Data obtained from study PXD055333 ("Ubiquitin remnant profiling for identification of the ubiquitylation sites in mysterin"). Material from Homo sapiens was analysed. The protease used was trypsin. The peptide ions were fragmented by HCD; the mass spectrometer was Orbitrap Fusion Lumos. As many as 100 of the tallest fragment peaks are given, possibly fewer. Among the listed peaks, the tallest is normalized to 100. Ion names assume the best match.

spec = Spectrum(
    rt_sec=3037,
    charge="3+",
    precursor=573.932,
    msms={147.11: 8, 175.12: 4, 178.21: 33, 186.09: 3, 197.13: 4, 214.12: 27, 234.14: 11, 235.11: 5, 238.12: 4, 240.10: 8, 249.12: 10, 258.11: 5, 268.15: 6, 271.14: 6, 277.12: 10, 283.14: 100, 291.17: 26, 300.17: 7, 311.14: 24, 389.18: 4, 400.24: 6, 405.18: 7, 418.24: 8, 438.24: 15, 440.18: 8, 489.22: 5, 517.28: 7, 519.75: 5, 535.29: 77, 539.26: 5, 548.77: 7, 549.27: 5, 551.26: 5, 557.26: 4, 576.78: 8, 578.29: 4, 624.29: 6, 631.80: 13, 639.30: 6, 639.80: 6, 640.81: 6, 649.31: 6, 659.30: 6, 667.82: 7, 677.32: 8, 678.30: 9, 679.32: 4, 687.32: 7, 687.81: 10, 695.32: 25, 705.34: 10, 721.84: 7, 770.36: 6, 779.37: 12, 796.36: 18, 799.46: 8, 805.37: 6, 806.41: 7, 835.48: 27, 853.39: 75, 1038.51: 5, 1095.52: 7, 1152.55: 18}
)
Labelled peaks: y1 +K (147.11); y2 +S (234.14); y3 +G (291.17); y4 +F (438.24); y5 +P (535.29); y5^2 (268.15); y6 +C[Carbamidomethyl] (695.32); y7 +T (796.36); y8 +G (853.39); y9 +K[GG] (1095.52); y10 +G (1152.55); y10^2 (576.78); y11^2 +Q (640.81); b2 +YF (311.14); b3 +E (440.18); y5-18 (517.28); y9-18^2 (539.26); y11-18^2 (631.80); a2 (283.14); internal QG (186.09); internal EQ-18 (240.10); internal FE-28 (249.12); internal EQ (258.11); internal FE (277.12); internal GK[GG] (300.17); internal PFGS (389.18); internal FEQ (405.18)
Proposed peptides:
1) YFEQGK[GG]GTC[Carbamidomethyl]PFGSK	0.99
Intensity explained: 63%
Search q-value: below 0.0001
Protein: E3 ubiquitin-protein ligase makorin-2 (MKRN2, Q9H000)
Location: 329-342
Organism: Homo sapiens
Neutral mass: 1718.774 Da